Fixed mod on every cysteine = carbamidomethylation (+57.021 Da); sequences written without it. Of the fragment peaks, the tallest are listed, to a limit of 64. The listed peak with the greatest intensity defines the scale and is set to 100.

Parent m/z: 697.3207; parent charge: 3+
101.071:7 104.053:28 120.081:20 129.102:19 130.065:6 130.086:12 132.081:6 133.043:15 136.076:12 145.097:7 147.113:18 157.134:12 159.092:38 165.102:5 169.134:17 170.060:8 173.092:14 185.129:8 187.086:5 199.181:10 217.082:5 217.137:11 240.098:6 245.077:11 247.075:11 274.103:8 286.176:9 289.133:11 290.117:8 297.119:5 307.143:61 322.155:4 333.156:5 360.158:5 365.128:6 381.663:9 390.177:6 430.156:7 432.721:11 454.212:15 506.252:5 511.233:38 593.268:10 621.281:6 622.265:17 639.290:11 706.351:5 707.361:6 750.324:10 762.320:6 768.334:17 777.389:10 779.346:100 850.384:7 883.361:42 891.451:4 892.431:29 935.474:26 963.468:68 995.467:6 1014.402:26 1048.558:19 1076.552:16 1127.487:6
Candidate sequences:
- WYRTGDIALMDEQGFCK	high
PTMs: only the fixed ones; Matched intensity: 82%; Cleavages seen: 12 of 16; Protein: Medium-chain acyl-CoA ligase ACSF2, mitochondrial (Acsf2, Q8VCW8); Residues: 488-504; Precursor neutral mass: 2088.940 Da
Assignments:
101.071:7 [immonium Q] 104.053:28 [immonium M] 120.081:20 [immonium F] 129.102:19 [y1-H2O] 130.065:6 [none] 130.086:12 [y1-NH3] 132.081:6 [none] 133.043:15 [immonium C(cam)] 136.076:12 [immonium Y] 145.097:7 [none] 147.113:18 [y1] 157.134:12 [int(IA-CO)] 159.092:38 [immonium W] 165.102:5 [none] 169.134:17 [none] 170.060:8 [none] 173.092:14 [none] 185.129:8 [int(IA)] 187.086:5 [none] 199.181:10 [none] 217.082:5 [int(DE-CO)] 217.137:11 [none] 240.098:6 [none] 245.077:11 [int(DE)] 247.075:11 [int(MD)] 274.103:8 [int(TGD)] 286.176:9 [none] 289.133:11 [y2-H2O] 290.117:8 [y2-NH3] 297.119:5 [none] 307.143:61 [y2] 322.155:4 [a2] 333.156:5 [int(QGF)] 360.158:5 [int(LMD)] 365.128:6 [int(GFC)] 381.663:9 [b6-NH3^2] 390.177:6 [b6^2] 430.156:7 [int(DEQG)] 432.721:11 [none] 454.212:15 [y3] 506.252:5 [b3] 511.233:38 [y4] 593.268:10 [none] 621.281:6 [none] 622.265:17 [y5-NH3] 639.290:11 [y5] 706.351:5 [none] 707.361:6 [none] 750.324:10 [y6-H2O] 762.320:6 [b6-NH3] 768.334:17 [y6] 777.389:10 [none] 779.346:100 [b6] 850.384:7 [none] 883.361:42 [y7] 891.451:4 [none] 892.431:29 [b7] 935.474:26 [a8] 963.468:68 [b8] 995.467:6 [none] 1014.402:26 [y8] 1048.558:19 [a9] 1076.552:16 [b9] 1127.487:6 [y9]

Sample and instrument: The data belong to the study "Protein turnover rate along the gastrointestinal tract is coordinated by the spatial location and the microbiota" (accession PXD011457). Sample origin: Mus musculus. Sample conditions: fraction: SAX fraction pH 3. Cleavage enzyme: trypsin. Fragment ions were generated by HCD.